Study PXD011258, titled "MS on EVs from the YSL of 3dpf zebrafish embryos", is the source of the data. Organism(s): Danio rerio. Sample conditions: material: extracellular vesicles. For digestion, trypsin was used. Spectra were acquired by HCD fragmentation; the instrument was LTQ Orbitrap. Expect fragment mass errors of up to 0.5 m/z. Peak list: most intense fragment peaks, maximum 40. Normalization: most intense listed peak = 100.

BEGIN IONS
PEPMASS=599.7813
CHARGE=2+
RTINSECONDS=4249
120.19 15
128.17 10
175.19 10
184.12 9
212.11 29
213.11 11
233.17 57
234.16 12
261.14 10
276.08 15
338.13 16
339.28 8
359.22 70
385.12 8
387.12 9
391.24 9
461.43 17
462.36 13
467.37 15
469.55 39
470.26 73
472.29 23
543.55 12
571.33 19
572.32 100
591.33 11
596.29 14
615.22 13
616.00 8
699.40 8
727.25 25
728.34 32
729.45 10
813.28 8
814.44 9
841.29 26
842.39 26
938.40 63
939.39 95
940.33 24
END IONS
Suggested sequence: LFPNMEEYR
How sure: secure
Modified residues: none; Molecular formula: C54H79N13O16S; Error: -0.7 ppm; Share of listed intensity explained: 32%; Bonds covered: 7 of 8; Organism: Danio rerio
Fragment matches:
175.19: y1
338.13: y2
467.37: y3
596.29: y4
727.25: y5
841.29: y6
938.40: y7
469.55: y7++
261.14: b2
472.29: b4
233.17: a2
120.19: Imm-F